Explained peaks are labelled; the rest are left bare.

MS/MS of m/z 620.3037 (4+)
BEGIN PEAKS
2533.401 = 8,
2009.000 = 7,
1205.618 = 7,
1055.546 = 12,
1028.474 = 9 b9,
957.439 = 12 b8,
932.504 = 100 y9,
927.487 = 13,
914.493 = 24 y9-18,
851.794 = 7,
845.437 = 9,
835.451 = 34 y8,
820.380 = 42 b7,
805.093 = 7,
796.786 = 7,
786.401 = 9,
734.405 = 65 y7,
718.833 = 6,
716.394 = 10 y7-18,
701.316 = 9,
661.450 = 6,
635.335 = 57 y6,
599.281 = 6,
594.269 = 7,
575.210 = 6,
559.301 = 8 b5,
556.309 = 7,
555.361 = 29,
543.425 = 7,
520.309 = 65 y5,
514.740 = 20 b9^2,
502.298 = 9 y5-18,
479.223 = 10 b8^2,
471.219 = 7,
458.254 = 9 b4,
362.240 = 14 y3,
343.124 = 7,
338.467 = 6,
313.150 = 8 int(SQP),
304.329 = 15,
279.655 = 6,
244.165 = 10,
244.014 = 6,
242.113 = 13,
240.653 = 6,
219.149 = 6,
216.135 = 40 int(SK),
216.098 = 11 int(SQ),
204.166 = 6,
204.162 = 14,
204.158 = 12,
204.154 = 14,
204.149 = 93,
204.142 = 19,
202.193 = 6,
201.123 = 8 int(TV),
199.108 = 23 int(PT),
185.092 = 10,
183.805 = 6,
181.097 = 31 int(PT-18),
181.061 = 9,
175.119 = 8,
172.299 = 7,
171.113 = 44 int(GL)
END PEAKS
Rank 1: RGLMTTC(+57.02)HAMTASQPTVDGTSKK (secure)
Molecular formula: C100H172N32O35S3
Calculated monoisotopic mass: 2477.1825 Da
Explained intensity: 59%
Backbone bonds with an ion: 11 of 22
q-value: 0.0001
Neutral mass: 2477.186 Da
Residues whose order the peaks leave open: R1-M4, T6-C7, M10-Q14, G19-T20, S21-K23

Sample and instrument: Proteolysis was carried out with trypsin. The instrument in this experiment was Q Exactive.